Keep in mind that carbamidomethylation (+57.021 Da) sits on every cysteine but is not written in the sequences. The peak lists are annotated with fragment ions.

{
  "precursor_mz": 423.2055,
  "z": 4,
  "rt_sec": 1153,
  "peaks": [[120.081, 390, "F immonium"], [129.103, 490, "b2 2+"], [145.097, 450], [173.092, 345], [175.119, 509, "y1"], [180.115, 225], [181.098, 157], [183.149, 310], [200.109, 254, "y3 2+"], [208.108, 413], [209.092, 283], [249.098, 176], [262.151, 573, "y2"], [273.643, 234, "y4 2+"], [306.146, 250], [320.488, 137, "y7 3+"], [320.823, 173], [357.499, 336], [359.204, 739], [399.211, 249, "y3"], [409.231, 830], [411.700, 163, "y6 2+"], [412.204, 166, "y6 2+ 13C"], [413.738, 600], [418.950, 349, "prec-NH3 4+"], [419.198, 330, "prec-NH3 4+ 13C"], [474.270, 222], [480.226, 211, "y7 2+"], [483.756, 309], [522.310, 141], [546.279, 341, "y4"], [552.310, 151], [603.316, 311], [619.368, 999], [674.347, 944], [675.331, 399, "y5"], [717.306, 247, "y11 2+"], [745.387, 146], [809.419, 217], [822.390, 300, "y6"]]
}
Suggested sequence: KKTEDEHFEFHSR (99%)
Formula: C74H108N22O24
Theoretical neutral mass: 1688.7907 Da
Source protein: Targeting protein for Xklp2 (TPX2, Q9ULW0)
Residues: 448-460
Organism: Homo sapiens
Residues whose order the peaks leave open: T3-E6

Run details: The specimen is from Homo sapiens. Sample conditions: method: label-free. Digestion of the proteins employed trypsin. The method of fragmentation was HCD.